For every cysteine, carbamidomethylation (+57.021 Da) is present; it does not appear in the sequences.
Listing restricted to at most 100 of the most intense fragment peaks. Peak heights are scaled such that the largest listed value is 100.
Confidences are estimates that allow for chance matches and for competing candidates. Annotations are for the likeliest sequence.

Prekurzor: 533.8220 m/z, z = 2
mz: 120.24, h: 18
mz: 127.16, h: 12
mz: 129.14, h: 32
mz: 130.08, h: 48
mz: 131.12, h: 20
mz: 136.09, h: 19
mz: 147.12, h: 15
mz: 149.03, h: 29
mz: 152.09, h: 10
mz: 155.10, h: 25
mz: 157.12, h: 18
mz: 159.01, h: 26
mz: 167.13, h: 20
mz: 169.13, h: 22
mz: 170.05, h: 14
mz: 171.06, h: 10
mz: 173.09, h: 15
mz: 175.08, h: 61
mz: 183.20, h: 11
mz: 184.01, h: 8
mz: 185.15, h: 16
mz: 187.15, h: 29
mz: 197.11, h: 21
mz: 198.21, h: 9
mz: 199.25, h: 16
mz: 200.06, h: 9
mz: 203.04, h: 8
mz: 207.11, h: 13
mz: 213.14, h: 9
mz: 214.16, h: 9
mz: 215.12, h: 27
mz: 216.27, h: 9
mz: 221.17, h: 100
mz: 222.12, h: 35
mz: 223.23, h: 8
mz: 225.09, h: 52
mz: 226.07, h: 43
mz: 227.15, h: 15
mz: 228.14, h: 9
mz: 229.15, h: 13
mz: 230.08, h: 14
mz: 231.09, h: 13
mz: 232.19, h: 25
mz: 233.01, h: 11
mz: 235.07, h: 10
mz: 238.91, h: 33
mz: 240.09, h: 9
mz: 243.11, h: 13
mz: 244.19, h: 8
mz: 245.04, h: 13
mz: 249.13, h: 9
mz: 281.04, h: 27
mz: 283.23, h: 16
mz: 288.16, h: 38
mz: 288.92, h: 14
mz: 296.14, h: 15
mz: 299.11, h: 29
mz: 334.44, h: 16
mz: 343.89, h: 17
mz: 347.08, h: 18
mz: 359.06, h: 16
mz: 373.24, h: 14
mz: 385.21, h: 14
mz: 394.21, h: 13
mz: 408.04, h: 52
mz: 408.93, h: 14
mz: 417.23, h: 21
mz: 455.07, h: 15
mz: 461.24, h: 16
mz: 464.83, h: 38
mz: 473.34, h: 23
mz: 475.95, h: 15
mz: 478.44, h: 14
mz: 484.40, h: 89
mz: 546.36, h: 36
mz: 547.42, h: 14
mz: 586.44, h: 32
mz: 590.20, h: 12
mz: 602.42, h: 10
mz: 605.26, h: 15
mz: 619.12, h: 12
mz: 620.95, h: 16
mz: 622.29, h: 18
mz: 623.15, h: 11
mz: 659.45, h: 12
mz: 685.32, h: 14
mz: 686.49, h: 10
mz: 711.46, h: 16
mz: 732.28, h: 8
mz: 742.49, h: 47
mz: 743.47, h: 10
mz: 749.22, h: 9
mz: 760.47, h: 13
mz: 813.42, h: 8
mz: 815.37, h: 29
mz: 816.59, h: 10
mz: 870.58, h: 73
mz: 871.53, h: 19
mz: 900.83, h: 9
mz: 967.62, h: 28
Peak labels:
* 157.12 = y1-H2O
* 169.13 = a2
* 175.08 = y1
* 197.11 = b2
* 288.16 = y2
* 473.34 = y4
* 484.40 = y10^2+
* 586.44 = y5
* 742.49 = y7
* 743.47 = y7 iso1
* 813.42 = y8
* 870.58 = y9
* 871.53 = y9 iso1
* 967.62 = y10
Candidate: VPGAGVINALR 99%
Mods: none; Error: -0.0 ppm; Matched intensity: 24%; Cleavages seen: 8 of 10; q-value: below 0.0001; Taxon: Mycolicibacterium smegmatis; Observed mass: 1065.629 Da; Order not fixed by the main ion series: G5-V6, N8-A9

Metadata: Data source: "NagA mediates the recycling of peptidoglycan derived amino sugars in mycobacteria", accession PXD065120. Taxonomy: Mycolicibacterium smegmatis. Conditions of this sample: material: whole cells; medium: Middlebrook 7H9; time: mid-exponential phase (OD600 0.8); genotype: nagA deletion mutant. enzyme=trypsin. Run on Orbitrap Fusion. MS2 resolution: low (0.5 m/z tolerance).